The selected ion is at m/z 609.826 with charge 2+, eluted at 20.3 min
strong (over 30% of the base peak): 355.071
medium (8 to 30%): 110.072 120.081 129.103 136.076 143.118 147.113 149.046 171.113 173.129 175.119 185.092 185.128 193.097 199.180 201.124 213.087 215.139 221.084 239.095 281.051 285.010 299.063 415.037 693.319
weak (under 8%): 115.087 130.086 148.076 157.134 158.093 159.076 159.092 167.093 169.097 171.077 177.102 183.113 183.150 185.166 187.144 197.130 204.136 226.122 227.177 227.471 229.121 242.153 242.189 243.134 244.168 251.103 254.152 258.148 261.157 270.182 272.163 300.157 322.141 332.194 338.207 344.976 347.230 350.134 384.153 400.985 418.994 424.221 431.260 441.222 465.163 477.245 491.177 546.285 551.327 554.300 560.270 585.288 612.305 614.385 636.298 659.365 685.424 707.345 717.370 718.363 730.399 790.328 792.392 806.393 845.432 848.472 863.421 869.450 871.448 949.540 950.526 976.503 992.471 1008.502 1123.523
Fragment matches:
m/z 147.113: y1+ +K
m/z 424.221: y3+ +NY
m/z 693.319: y5+ +PD[+57.0215]
m/z 792.392: y6+ +V
m/z 863.421: y7+ +A
m/z 976.503: y8+ +L
m/z 243.134: b2+ +EL
m/z 129.103: y1-H2O+
m/z 130.086: y1-NH3+
m/z 338.207: b3-H2O+
m/z 215.139: a2+
m/z 136.076: immonium Y
Suggested sequence: ELLAVPD[+57.0215]NYK, 40%
Precursor neutral mass: 1217.637 Da

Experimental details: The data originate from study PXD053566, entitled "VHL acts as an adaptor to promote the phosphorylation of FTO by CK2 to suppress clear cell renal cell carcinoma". Species sampled: Homo sapiens. For digestion, trypsin was used. Mass spectrometer: Q Exactive HF. Fragmentation method: HCD.